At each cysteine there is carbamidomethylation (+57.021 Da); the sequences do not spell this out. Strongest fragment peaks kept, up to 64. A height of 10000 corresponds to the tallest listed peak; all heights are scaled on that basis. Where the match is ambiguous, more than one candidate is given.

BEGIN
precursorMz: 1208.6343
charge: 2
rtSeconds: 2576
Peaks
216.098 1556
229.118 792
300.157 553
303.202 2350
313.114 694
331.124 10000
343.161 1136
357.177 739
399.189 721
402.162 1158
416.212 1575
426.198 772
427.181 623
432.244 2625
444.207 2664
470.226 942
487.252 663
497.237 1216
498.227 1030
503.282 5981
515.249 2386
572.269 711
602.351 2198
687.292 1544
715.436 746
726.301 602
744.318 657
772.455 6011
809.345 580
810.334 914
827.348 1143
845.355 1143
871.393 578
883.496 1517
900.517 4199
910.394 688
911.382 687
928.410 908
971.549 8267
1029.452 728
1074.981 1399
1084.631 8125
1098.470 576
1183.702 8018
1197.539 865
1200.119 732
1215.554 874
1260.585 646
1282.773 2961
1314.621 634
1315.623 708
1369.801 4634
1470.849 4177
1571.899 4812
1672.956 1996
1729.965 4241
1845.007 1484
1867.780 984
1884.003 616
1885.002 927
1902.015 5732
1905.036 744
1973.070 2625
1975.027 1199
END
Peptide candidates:
#1 TNDLAGDGTTTSVVLAQGLVAEGVK	0.99
Modified residues: none | Formula: C102H174N28O39 | Calculated mass: 2415.2493 Da | Error: +2.0 ppm | Intensity explained: 90% | Residues the ladder does not order: T1-N2, G23-K25
Interpreted peaks: 303.202 = y3; 432.244 = y4; 503.282 = y5; 602.351 = y6; 715.436 = y7; 772.455 = y8; 900.517 = y9; 971.549 = y10; 1084.631 = y11; 1183.702 = y12; 1282.773 = y13; 1369.801 = y14; 1470.849 = y15; 1571.899 = y16; 1672.956 = y17; 1729.965 = y18; 1845.007 = y19; 1902.015 = y20; 1973.070 = y21; 216.098 = b2; 331.124 = b3; 444.207 = b4; 515.249 = b5; 572.269 = b6; 687.292 = b7; 744.318 = b8; 845.355 = b9; 883.496 = y9-NH3; 1884.003 = y20-H2O; 1885.002 = y20-NH3; 313.114 = b3-H2O; 426.198 = b4-H2O; 427.181 = b4-NH3; 497.237 = b5-H2O; 726.301 = b8-H2O; 827.348 = b9-H2O; 928.410 = b10-H2O; 1029.452 = b11-H2O; 1215.554 = b13-H2O; 1314.621 = b14-H2O; 416.212 = a4; 487.252 = a5; 1200.119 = precursor-NH3++; 229.118 = internal-DL; 300.157 = internal-DLA; 343.161 = internal-NDL; 357.177 = internal-DLAG; 1315.623 = b14-H2O M+1

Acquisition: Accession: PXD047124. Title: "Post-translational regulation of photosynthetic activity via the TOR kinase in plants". The material is from Nicotiana benthamiana. Recorded for this sample: material: leaf; treatment: biotin labelling; time: 2 h; extract: streptavidin enrichment of biotinylated proteins. The sample was digested using trypsin. The mass spectrometer used was Q Exactive, with HCD as the fragmentation method.